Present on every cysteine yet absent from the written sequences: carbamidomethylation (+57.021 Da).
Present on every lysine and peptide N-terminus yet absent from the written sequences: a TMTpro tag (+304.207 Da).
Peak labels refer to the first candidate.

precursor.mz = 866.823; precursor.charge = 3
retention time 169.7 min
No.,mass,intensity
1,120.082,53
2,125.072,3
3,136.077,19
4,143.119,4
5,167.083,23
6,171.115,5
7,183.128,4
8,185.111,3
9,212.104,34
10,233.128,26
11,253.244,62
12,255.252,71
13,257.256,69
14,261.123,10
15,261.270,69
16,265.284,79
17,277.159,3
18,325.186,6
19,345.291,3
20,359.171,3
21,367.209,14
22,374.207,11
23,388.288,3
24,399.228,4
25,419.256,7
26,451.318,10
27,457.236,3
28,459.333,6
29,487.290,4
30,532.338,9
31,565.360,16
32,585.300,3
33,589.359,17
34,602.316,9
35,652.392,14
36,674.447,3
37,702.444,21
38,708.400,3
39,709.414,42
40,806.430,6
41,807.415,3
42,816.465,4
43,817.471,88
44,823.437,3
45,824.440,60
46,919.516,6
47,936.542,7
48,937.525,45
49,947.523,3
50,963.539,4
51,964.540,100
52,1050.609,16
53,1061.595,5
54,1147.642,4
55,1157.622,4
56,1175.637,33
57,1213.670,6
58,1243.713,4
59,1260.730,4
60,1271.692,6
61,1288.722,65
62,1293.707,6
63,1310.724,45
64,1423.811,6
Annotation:
- y(1), 451.318
- y(2), 565.360
- y(3), 652.392
- y(4), 709.414
- y(5), 824.440
- y(6), 937.525
- y(7), 1050.609
- y(8), 1213.670
- y(9), 1310.724
- y(10), 1423.811
- b(1), 419.256
- b(2), 532.338
- b(3), 589.359
- b(4), 702.444
- b(5), 817.471
- b(6), 964.540
- b(7), 1061.595
- b(8), 1175.637
- b(9), 1288.722
- y(5)-H2O, 806.430
- y(5)-NH3, 807.415
- y(6)-H2O, 919.516
- y(9)-NH3, 1293.707
- b(8)-H2O, 1157.622
- b(9)-NH3, 1271.692
- a(4), 674.447
- a(6), 936.542
- a(8), 1147.642
- a(9), 1260.730
- PN internal, 212.104
- PY-CO internal, 233.128
- PY internal, 261.123
- PNL internal, 325.186
- FPN internal, 359.171
- LPY internal, 374.207
- LPYL internal, 487.290
- PNLPY internal, 585.300
- PYLLD internal, 602.316
- immonium F, 120.082
- immonium Y, 136.077
Ranked matches:
  NLGLDFPNLPYLLDGSNK, probability 0.99
Share of listed intensity explained: 65%
Measured neutral mass: 2597.447 Da

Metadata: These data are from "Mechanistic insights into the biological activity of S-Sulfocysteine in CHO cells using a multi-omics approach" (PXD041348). The sample is from Cricetulus griseus. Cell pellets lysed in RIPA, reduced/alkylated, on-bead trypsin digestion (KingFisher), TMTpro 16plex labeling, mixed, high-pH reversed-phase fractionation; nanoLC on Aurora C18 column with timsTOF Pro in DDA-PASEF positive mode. Digestion was done with trypsin. Instrument used: timsTOF Pro.